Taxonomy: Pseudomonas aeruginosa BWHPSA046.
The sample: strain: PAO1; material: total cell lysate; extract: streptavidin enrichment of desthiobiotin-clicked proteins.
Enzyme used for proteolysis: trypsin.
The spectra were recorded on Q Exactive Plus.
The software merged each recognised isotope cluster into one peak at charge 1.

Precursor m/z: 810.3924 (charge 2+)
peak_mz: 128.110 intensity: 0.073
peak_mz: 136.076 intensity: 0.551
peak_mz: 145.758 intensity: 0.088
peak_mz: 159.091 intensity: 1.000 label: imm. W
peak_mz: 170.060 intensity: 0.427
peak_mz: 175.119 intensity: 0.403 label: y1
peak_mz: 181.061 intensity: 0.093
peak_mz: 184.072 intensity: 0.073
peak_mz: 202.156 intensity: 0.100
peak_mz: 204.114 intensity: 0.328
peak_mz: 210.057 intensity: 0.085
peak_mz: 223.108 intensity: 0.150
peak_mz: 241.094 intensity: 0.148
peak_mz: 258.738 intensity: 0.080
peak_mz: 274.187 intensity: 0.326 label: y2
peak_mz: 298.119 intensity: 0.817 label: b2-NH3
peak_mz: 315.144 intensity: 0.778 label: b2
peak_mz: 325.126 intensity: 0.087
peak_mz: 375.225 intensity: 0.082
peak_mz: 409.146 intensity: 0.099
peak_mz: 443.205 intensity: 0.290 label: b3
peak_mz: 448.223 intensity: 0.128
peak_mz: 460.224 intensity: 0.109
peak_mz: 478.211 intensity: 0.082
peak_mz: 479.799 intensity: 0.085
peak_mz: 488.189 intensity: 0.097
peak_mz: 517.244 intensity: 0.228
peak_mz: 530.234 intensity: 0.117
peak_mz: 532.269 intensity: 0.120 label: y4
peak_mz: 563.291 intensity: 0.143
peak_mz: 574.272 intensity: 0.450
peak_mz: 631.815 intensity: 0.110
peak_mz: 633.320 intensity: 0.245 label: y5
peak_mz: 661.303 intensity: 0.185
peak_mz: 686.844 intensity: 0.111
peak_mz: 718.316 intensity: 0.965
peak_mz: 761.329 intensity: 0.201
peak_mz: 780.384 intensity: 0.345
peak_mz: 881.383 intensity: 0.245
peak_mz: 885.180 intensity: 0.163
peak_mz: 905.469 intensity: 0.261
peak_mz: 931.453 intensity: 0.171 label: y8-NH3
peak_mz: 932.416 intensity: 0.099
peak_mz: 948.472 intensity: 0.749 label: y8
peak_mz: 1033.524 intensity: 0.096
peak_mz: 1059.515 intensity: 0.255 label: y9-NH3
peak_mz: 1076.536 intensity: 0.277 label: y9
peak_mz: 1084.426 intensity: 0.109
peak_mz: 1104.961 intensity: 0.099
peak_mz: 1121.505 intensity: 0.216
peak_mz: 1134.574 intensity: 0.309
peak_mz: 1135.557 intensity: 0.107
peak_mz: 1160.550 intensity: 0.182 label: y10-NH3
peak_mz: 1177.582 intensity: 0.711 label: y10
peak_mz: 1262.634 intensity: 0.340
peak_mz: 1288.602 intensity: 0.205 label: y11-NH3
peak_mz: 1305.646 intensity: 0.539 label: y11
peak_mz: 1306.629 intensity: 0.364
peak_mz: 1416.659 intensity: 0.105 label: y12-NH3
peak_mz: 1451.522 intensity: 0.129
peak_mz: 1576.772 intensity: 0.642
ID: WQQTQGSK[Carbamyl]TEEVR
Est. probability: 0.85
Modifications: carbamylation on K8
Molecular formula: C67H106N22O25
Calculated monoisotopic mass: 1618.7699 Da
Precursor error: +0.2 ppm
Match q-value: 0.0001
Neutral mass: 1618.770 Da
Order not shown by the fragments: W1-Q2, G6-K8